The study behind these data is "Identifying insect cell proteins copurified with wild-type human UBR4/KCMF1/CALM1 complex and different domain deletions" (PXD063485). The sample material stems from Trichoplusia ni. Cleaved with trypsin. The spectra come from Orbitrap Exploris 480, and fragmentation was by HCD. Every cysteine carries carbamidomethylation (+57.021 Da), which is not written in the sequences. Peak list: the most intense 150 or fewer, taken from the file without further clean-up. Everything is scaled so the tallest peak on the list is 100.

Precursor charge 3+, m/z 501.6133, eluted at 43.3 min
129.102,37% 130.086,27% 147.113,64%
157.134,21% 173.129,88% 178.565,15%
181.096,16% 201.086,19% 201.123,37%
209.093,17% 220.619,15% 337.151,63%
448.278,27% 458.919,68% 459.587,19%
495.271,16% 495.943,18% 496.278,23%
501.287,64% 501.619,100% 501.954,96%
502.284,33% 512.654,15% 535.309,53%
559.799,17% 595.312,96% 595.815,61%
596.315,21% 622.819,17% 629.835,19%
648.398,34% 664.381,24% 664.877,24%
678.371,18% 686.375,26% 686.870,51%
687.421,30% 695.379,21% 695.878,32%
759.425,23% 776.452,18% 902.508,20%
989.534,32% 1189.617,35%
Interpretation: LSIAESNTPRSSIK
Match confidence: good
Alternative assignments: none in contention
Mods: none
Intensity explained: 46%
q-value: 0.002
Protein match: Uncharacterized protein LOC113502786 isoform X1 (LOC113502786, A0A7E5WHV9)
Location: 206-219
Organism: Trichoplusia ni
Observed mass: 1501.818 Da
Residues the ladder does not order: N7-T8, P9-I13
Peak identities:
129.10 y1-H2O
130.09 y1-NH3
147.11 y1
173.13 a2
201.09 internal AE
201.12 b2
495.27 y9++
495.94 p-NH3+++
496.28 b5-H2O
559.80 y10++
595.31 y11++
595.82 y11++ isotope
596.32 y11++ 2nd isotope
686.38 y13-H2O++
687.42 y6
695.38 y13++
695.88 y13++ isotope
902.51 y8
989.53 y9
1189.62 y11